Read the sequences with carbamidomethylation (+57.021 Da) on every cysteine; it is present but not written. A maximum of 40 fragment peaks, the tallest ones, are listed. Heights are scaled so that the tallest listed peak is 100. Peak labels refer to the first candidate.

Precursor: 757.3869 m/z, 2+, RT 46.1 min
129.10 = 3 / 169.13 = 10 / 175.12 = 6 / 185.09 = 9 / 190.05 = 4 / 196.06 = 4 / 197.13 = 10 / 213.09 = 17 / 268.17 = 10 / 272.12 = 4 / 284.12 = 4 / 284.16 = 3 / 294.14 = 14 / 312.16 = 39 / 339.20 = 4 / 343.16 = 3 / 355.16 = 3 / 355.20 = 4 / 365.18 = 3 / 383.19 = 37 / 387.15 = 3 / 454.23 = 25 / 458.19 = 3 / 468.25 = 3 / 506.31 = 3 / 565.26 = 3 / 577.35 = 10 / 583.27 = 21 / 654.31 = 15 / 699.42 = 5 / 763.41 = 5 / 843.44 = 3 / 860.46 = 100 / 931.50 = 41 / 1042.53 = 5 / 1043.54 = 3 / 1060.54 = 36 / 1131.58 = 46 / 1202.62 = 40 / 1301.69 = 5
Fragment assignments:
175.12: y1
506.31: y4
577.35: y5
763.41: y7
860.46: y8
931.50: y9
1060.54: y10
1131.58: y11
1202.62: y12
1301.69: y13
213.09: b2
312.16: b3
383.19: b4
454.23: b5
583.27: b6
654.31: b7
843.44: y8-NH3
1042.53: y10-H2O
294.14: b3-H2O
365.18: b4-H2O
565.26: b6-H2O
185.09: a2
284.16: a3
355.20: a4
169.13: PV-CO internal
197.13: PV internal
268.17: PVA internal
272.12: AAE internal
284.12: PGE internal
339.20: PVAA internal
343.16: AAEA internal
355.16: EAPG internal
468.25: PVAAE internal
First choice: DPVAAEAPGEAFLAR
Assignment confidence: 0.99
Modified residues: none
Theoretical neutral mass: 1512.7573 Da
Precursor error: +1.3 ppm
Cleavages seen: 10 of 14
Species: Homo sapiens
Order not shown by the fragments: D1-P2, G9-E10, F12-A14

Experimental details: The material is from Homo sapiens. Method used for fragmentation: HCD.